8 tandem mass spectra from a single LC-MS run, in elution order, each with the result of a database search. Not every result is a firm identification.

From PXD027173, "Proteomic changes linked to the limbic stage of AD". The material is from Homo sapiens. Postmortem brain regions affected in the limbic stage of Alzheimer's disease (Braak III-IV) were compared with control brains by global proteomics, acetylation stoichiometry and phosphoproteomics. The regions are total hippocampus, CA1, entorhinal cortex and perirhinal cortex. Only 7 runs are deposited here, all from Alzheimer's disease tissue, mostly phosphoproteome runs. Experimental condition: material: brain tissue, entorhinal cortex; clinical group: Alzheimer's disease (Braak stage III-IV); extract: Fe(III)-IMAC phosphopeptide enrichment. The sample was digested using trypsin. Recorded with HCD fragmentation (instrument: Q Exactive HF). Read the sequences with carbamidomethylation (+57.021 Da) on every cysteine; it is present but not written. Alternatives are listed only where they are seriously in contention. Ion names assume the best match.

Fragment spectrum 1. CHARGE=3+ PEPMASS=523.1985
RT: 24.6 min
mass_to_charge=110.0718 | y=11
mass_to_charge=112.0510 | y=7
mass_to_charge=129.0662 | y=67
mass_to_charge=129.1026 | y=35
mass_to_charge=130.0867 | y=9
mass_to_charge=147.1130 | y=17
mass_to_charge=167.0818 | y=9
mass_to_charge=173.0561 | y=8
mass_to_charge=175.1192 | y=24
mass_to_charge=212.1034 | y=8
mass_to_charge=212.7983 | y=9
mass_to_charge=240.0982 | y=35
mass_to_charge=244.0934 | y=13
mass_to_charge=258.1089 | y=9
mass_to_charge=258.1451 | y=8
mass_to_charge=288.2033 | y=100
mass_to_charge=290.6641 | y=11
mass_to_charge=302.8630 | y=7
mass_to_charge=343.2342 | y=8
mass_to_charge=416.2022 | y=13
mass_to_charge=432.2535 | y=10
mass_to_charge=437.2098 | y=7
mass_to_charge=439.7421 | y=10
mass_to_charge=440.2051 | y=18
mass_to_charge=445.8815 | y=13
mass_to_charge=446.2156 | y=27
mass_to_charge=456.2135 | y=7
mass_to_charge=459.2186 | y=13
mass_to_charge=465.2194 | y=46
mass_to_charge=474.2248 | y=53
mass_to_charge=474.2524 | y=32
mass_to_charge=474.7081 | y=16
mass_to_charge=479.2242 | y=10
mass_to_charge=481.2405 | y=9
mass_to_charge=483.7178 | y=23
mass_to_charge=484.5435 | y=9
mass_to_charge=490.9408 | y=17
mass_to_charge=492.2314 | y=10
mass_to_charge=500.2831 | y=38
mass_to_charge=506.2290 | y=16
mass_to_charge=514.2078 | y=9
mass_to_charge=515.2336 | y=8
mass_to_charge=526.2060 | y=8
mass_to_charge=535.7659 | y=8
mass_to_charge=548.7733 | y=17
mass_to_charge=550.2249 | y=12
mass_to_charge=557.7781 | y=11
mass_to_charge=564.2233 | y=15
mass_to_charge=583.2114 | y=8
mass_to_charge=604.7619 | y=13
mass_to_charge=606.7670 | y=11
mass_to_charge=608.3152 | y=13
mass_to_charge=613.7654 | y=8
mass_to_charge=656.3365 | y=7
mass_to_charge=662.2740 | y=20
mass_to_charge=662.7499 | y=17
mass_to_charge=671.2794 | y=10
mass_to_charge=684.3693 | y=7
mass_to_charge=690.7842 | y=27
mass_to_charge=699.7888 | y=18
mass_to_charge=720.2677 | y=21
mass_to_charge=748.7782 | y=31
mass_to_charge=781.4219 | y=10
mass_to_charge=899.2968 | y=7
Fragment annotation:
175.1192	y1
288.2033	y2
500.2831	y4
526.2060	y8^2+
662.7499	y11^2+
720.2677	y12^2+
748.7782	y13^2+
129.0662	b2
244.0934	b3
656.3365	y6-H3PO4
613.7654	y11-H3PO4^2+
671.2794	y12-H3PO4^2+
699.7888	y13-H3PO4^2+
110.0718	Imm-H
Best candidate: AGDGSEHCSS(ph)PDLR
Probability correct: 75%
Other contenders: AGDGSEHCS(ph)SPDLR 25%
Localization is not certain.
Taxon: Homo sapiens | Precursor neutral mass: 1566.574 Da

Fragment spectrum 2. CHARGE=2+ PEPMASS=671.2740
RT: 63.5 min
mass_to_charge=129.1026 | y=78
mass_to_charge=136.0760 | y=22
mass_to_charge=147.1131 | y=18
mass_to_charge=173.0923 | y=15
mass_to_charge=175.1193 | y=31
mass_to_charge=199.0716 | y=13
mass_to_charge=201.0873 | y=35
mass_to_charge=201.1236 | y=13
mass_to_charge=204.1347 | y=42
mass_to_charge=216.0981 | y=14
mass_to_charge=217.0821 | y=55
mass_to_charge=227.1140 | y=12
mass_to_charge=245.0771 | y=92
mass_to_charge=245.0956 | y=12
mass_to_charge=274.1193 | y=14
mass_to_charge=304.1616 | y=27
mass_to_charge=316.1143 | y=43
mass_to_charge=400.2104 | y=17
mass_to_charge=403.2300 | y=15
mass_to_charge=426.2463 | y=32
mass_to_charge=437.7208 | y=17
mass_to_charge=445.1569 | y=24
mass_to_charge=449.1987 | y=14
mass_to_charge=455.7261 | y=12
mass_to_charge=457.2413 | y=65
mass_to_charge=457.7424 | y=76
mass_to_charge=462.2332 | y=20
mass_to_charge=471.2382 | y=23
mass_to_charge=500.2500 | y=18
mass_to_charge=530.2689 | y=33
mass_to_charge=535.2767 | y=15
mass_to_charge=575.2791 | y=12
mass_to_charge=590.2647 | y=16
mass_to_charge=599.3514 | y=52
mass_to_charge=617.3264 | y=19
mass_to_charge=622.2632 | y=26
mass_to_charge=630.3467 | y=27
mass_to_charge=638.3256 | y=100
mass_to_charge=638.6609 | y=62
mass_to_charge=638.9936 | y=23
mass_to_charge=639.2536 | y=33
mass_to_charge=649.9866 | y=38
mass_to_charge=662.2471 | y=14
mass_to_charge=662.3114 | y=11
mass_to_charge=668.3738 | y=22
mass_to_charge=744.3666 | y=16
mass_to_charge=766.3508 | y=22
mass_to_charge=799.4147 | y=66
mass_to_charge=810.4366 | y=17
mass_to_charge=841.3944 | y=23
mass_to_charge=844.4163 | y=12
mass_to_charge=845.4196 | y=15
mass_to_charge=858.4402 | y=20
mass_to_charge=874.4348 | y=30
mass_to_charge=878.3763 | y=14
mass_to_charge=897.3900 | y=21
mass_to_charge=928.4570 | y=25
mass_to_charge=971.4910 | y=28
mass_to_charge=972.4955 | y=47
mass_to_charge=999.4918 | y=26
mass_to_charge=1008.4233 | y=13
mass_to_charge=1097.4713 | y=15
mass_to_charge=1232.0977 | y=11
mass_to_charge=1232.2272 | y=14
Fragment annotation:
175.1193	y1
304.1616	y2
403.2300	y3
599.3514	y5
766.3508	y6
897.3900	y7
449.1987	y7^2+
1097.4713	y9
245.0771	b2
316.1143	b3
445.1569	b4
668.3738	y6-H3PO4
799.4147	y7-H3PO4
400.2104	y7-H3PO4^2+
928.4570	y8-H3PO4
1008.4233	y8-H2O
999.4918	y9-H3PO4
500.2500	y9-H3PO4^2+
217.0821	a2
Best candidate: DEAEMS(ph)PVVER
Probability correct: 99%
Precursor mass error: +1.1 ppm | Bonds covered: 8 of 10 | Taxon: Homo sapiens | Precursor neutral mass: 1340.533 Da

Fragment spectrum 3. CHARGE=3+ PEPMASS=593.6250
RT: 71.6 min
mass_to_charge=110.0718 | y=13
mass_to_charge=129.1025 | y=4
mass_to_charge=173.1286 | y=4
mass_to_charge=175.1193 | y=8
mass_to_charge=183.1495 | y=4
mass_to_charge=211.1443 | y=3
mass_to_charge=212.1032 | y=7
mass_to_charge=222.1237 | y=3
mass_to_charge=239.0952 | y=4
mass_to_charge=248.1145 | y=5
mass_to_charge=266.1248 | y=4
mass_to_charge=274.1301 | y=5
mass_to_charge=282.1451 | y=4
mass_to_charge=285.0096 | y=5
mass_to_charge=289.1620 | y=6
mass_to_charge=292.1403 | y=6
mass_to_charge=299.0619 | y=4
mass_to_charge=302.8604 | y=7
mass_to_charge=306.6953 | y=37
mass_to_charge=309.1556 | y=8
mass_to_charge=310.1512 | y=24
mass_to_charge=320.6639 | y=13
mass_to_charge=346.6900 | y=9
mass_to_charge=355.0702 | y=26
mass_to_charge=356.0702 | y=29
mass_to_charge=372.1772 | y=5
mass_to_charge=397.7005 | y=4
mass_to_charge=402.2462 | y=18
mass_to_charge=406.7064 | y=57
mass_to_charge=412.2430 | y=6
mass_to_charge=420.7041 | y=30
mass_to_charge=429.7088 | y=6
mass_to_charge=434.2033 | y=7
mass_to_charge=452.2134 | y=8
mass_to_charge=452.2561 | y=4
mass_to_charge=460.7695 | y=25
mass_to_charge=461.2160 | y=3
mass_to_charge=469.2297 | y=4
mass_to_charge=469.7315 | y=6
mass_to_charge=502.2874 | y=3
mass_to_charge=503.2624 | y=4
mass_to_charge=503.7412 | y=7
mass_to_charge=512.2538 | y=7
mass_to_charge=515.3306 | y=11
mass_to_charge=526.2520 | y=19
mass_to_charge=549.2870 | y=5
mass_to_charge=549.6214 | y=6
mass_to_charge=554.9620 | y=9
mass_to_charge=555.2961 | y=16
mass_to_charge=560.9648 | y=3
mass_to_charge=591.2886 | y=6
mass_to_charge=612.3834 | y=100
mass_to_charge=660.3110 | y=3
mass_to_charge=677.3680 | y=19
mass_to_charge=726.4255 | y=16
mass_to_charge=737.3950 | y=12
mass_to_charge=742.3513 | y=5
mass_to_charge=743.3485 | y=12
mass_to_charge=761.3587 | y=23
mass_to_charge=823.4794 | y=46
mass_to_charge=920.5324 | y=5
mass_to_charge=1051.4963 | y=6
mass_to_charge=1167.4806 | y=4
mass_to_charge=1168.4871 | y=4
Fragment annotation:
175.1193	y1
289.1620	y2
402.2462	y3
515.3306	y4
612.3834	y5
306.6953	y5^2+
726.4255	y6
823.4794	y7
412.2430	y7^2+
920.5324	y8
460.7695	y8^2+
310.1512	b3
591.2886	b6
1167.4806	b11
452.2561	y8-NH3^2+
502.2874	y9-H3PO4^2+
292.1403	b3-H2O
660.3110	b7-H2O
761.3587	b8-H3PO4
429.7088	b9-H3PO4^2+
560.9648	parent-H3PO4^3+
183.1495	int(PL-CO)
211.1443	int(PL)
212.1032	int(PN)
282.1451	int(PPS)
309.1556	int(PPN)
110.0718	Imm-H
1168.4871	b11 13C
Best candidate: ATHPPSST(ph)PPNPLLNR
Probability correct: 90%
Other contenders: ATHPPSS(ph)TPPNPLLNR 10%
Localization is not certain.
Precursor mass error: +1.1 ppm | Bonds covered: 10 of 15 | Taxon: Homo sapiens | Precursor neutral mass: 1777.853 Da

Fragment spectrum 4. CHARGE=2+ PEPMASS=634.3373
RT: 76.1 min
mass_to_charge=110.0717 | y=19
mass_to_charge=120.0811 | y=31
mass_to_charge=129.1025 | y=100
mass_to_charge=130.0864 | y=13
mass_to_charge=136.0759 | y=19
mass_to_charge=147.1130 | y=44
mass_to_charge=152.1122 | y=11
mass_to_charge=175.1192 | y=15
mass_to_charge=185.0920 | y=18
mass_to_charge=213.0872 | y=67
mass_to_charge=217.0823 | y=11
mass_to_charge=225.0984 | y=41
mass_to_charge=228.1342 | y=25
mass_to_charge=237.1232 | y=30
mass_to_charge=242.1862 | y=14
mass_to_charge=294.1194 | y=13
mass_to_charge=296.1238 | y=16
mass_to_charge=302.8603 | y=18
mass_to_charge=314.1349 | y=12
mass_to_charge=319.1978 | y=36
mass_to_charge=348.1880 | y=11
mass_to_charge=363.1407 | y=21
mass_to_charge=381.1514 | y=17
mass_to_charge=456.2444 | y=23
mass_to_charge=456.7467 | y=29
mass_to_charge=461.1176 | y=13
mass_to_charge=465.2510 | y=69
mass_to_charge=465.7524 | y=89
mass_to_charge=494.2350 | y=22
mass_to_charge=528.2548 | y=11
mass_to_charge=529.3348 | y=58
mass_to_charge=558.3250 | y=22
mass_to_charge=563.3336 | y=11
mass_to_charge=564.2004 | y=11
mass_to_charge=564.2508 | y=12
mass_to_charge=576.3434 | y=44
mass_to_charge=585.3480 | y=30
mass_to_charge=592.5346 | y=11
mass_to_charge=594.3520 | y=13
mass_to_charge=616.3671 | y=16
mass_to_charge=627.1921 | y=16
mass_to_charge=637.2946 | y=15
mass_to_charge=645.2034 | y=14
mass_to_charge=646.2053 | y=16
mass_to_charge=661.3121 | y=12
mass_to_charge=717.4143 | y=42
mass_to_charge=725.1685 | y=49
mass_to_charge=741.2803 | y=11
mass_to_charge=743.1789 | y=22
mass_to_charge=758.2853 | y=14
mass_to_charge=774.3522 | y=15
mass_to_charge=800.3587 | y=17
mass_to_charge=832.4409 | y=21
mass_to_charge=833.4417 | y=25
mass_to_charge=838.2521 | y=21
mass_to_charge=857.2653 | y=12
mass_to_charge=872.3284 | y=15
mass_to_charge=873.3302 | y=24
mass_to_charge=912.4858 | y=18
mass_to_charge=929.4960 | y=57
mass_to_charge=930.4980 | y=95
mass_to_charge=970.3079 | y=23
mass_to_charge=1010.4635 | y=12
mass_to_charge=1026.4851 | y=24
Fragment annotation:
147.1130	y1
348.1880	y3
558.3250	y5
1026.4851	y9
242.1862	b2
129.1025	y1-H2O
130.0864	y1-NH3
585.3480	parent-H3PO4^2+
Best candidate: KLS(ph)LTSPLNSK
Probability correct: 45%
Other contenders: KLSLTS(ph)PLNSK 30%; KLSLT(ph)SPLNSK 15%
Localization is not certain.
Taxon: Homo sapiens | Precursor neutral mass: 1266.660 Da

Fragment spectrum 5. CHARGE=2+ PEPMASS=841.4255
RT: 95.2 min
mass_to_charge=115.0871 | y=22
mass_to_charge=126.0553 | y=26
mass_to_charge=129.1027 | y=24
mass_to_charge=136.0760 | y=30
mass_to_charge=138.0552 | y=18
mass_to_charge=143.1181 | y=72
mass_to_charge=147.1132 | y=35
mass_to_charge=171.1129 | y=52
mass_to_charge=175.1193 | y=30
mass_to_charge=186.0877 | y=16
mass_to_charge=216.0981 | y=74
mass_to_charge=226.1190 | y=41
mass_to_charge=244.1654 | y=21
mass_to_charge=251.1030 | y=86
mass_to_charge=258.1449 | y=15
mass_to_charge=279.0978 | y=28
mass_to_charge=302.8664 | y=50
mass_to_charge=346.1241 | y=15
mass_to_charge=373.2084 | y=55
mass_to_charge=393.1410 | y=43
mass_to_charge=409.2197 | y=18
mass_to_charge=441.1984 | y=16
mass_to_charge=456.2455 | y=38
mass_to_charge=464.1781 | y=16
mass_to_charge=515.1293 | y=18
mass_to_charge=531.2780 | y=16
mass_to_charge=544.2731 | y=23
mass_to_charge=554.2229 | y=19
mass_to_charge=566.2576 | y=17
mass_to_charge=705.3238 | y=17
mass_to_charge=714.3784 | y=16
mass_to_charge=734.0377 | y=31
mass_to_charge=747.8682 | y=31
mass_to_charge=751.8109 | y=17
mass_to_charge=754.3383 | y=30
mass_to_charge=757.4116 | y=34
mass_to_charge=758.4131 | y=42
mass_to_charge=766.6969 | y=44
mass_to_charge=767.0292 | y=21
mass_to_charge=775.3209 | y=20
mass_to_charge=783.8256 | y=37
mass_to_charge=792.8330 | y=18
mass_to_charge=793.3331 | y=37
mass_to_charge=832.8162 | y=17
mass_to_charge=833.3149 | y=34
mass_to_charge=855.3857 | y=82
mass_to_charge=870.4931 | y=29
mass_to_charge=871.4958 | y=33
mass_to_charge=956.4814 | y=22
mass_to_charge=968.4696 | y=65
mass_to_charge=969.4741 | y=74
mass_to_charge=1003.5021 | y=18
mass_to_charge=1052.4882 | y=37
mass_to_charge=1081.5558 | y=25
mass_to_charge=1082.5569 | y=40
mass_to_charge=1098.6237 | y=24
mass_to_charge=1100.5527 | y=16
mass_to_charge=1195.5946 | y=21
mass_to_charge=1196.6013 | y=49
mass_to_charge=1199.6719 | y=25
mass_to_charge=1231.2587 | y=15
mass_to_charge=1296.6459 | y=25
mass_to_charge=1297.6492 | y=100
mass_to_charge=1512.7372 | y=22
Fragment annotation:
147.1132	y1
373.2084	y3
554.2229	y4
754.3383	y6
855.3857	y7
968.4696	y8
1081.5558	y9
1195.5946	y10
1296.6459	y11
171.1129	b2
258.1449	b3
714.3784	b7
129.1027	y1-H2O
456.2455	y4-H3PO4
757.4116	y7-H3PO4
870.4931	y8-H3PO4
143.1181	a2
969.4741	y8 13C
Best candidate: GISQTNLITTVT(ph)PEK
Probability correct: 99%
Precursor mass error: +1.7 ppm | Bonds covered: 11 of 14 | Taxon: Homo sapiens | Precursor neutral mass: 1680.836 Da

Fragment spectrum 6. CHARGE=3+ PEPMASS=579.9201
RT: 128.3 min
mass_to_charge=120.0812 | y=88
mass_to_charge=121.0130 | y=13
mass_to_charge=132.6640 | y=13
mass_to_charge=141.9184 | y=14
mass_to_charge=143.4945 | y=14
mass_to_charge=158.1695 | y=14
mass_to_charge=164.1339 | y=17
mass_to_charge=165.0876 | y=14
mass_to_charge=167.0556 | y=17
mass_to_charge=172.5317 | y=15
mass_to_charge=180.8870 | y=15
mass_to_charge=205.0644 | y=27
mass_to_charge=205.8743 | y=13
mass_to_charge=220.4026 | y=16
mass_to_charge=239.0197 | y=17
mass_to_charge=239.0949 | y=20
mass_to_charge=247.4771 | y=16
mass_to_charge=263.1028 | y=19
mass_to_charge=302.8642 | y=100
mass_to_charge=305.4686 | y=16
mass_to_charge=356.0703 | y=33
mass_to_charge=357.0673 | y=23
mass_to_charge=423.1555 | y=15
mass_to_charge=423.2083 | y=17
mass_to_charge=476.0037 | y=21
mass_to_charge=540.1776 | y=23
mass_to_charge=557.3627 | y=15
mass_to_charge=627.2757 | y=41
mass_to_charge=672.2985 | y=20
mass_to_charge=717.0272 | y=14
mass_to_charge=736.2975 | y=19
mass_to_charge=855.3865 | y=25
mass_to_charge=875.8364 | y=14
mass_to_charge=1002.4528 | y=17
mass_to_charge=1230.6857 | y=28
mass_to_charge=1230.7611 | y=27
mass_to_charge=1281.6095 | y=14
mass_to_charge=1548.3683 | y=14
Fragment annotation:
627.2757	y5
855.3865	y7
1002.4528	y8
205.0644	b2
540.1776	b5
736.2975	b7
672.2985	b7-CH4SO
120.0812	Imm-F
Best candidate: GM(ox)YDGPVFDLTTT(ph)PK
Probability correct: 75%
Other contenders: GM(ox)YDGPVFDLT(ph)TTPK 10%; GM(ox)YDGPVFDLTT(ph)TPK 5%
Localization is not certain.
Taxon: Homo sapiens | Precursor neutral mass: 1736.738 Da

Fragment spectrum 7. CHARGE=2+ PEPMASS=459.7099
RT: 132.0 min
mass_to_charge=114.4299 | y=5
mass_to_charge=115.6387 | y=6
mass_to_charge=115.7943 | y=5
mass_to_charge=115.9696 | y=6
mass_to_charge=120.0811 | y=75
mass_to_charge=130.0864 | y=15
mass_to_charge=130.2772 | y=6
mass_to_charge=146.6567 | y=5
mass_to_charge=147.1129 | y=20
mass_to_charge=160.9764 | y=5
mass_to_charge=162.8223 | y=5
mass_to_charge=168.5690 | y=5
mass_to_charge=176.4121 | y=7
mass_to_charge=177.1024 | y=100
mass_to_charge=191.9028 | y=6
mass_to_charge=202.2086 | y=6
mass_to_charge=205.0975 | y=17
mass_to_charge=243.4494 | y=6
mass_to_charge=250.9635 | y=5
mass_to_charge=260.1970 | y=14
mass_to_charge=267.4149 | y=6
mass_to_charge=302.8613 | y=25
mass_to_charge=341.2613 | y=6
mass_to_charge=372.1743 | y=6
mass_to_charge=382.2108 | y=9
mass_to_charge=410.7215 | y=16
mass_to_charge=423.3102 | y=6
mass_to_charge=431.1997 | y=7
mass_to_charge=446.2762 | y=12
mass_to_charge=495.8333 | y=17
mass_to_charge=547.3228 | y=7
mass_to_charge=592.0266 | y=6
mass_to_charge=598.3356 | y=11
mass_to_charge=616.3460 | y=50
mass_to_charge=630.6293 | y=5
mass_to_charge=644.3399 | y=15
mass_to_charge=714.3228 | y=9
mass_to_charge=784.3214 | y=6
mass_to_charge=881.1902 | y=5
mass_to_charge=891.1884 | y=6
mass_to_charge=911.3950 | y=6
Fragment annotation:
147.1129	y1
260.1970	y2
446.2762	y3
547.3228	y4
714.3228	y5
431.1997	y6^2+
205.0975	b2
130.0864	y1-NH3
616.3460	y5-H3PO4
382.2108	y6-H3PO4^2+
177.1024	a2
410.7215	parent-H3PO4^2+
120.0811	Imm-F
Best candidate: GFS(ph)TWLK
Probability correct: 98%
Precursor mass error: +0.5 ppm | Bonds covered: 6 of 6 | Taxon: Homo sapiens | Precursor neutral mass: 917.405 Da

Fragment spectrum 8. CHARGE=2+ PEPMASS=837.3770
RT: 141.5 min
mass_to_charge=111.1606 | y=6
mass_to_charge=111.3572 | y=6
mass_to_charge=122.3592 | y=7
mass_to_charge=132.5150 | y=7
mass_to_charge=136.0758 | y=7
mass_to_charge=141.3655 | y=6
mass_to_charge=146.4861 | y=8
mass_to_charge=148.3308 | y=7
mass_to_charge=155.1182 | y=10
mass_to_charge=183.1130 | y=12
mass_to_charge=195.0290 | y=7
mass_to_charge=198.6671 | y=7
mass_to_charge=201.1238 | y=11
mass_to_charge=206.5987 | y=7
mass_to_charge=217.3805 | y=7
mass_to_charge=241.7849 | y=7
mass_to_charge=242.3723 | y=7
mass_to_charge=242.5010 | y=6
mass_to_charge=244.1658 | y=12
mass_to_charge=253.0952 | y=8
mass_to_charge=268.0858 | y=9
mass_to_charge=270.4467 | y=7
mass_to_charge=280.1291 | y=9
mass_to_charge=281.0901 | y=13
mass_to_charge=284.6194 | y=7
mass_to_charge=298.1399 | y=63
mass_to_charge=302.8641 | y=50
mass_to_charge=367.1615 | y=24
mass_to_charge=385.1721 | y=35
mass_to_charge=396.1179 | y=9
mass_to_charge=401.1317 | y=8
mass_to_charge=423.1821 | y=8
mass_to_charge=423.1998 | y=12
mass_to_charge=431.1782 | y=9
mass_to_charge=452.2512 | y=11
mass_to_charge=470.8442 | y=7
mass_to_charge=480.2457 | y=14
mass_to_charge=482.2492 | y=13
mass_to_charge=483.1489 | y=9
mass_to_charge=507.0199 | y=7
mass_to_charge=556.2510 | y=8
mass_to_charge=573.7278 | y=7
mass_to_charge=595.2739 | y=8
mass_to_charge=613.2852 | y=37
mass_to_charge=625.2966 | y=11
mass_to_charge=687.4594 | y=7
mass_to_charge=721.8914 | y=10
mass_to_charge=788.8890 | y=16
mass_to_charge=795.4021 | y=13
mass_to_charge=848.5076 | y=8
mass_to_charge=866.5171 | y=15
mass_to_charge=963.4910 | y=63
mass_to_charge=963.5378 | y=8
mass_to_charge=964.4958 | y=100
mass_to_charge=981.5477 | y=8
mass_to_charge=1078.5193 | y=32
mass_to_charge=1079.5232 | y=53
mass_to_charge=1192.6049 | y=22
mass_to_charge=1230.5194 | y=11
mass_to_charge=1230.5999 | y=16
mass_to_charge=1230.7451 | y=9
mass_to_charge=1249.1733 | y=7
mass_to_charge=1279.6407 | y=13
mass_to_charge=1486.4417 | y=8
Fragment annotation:
244.1658	y2
625.2966	y5
795.4021	y7
963.4910	y9
482.2492	y9^2+
1078.5193	y10
281.0901	b2
396.1179	b3
483.1489	b4
183.1130	b2-H3PO4
298.1399	b3-H3PO4
385.1721	b4-H3PO4
613.2852	b6-H3PO4
253.0952	a2
431.1782	int(DSLD)
Best candidate: S(ph)LDSLDPAGLLTS(ph)PK
Probability correct: 95%
Other contenders: S(ph)LDSLDPAGLLT(ph)SPK 5%
Localization is not certain.
Precursor mass error: +1.9 ppm | Bonds covered: 8 of 14 | Taxon: Homo sapiens | Precursor neutral mass: 1672.739 Da